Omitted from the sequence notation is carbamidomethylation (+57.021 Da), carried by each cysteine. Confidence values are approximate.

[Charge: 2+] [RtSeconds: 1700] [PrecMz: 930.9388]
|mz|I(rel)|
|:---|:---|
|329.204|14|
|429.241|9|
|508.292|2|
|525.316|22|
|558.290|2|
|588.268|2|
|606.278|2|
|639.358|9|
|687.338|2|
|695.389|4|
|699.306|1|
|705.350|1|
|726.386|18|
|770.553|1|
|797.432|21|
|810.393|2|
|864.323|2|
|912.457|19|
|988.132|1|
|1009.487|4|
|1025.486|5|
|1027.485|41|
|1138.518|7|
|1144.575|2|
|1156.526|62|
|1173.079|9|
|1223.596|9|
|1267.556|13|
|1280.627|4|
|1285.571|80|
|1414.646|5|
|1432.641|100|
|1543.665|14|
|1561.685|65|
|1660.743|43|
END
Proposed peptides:
* TVVEFEEDDASNPVGPR: 99%
PTMs: none
Molecular formula: C79H121N21O31
Calculated monoisotopic mass: 1859.8537 Da
Error: +5.0 ppm
Backbone bonds with an ion: 11 of 16
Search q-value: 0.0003
Source protein: 2S seed storage protein 3 (AT2S3, P15459)
Species: Arabidopsis thaliana
Residues whose order the peaks leave open: T1-V2, P13-R17
Ion assignments: [(525.316, "y_5"), (639.358, "y_6"), (726.386, "y_7"), (797.432, "y_8"), (912.457, "y_9"), (1027.485, "y_10"), (1156.526, "y_11"), (1285.571, "y_12"), (1432.641, "y_13"), (1561.685, "y_14"), (1660.743, "y_15"), (429.241, "b_4"), (705.350, "b_6"), (508.292, "y_5-17"), (1138.518, "y_11-18"), (1267.556, "y_12-18"), (1543.665, "y_14-18"), (558.290, "b_5-18"), (687.338, "b_6-18")]

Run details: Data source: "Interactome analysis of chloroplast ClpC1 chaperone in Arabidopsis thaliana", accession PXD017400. Source organism: Arabidopsis thaliana. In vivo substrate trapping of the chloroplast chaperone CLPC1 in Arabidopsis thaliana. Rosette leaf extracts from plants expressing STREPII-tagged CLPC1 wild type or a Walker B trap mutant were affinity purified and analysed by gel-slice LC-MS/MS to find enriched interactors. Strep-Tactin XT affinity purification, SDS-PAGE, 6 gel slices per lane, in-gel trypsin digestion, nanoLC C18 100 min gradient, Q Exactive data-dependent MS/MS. Sample conditions: material: rosette leaf, StrepTactin affinity eluate. Protease used: trypsin. The instrument used was Q Exactive.